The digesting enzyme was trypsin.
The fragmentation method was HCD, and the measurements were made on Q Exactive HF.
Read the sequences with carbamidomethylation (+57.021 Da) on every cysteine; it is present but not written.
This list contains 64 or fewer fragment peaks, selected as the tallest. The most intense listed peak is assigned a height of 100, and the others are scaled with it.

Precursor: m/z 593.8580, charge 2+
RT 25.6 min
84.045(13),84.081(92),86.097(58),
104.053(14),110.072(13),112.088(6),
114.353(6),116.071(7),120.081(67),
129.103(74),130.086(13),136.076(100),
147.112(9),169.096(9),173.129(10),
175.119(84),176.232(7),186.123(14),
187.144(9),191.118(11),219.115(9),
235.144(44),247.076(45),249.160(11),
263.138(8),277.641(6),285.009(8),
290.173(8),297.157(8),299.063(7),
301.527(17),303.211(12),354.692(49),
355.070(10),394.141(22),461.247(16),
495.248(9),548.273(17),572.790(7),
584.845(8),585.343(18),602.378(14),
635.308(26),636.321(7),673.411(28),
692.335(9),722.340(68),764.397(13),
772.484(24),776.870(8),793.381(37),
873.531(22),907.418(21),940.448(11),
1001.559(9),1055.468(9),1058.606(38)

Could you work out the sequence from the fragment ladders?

Converting the precursor at m/z 593.8580 (2+) to neutral mass gives 1185.701 Da.

The y ladder begins at 19.018 (water plus a proton) and is read from the C-terminus:
y1 175.119: +156.101 = R
y2 303.211: +128.092 = K
y4 602.378: +299.167 = maybe L/I + W; order not shown
y5 673.411: +71.033 = A
y6 772.484: +99.073 = V
y7 873.531: +101.047 = T
y9 1058.606: +185.075 = maybe A + N, or G + Q; order not shown
Spacing between the final y ion and MH+: 128.10 = K

b ladder, read from the N-terminal end, beginning with a proton (1.007):
b2 186.123: +185.116 = maybe G + K; order not shown
b 585.343: +399.220 = a gap, left open

b 186.123 plus y 1058.606 differs from the neutral mass plus two protons by 57.01 = G
b 186.123 plus y 873.531 differs from the neutral mass plus two protons by 128.06 = Q

So far the sequence reads KGQTVA[gap 299.167]KR, with masses in place of the unread parts.

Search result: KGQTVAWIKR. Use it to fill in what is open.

Gap 299.167 -> WI (299.163)
The whole peptide comes to 1185.698 Da, against 1185.701 measured.

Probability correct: 99%
Peak identities: {"84.081": "K-NH3 immonium", "175.119": "y1+", "86.097": "L/I immonium", "1058.606": "y9+", "673.411": "y5+", "772.484": "y6+", "873.531": "y7+", "585.343": "b6+", "602.378": "y4+", "186.123": "b2+", "84.045": "Q-NH3 immonium", "303.211": "y2+", "169.096": "b2-NH3+", "584.845": "precursor-H2O++", "297.157": "b3-NH3+", "112.088": "R-NH3 immonium"}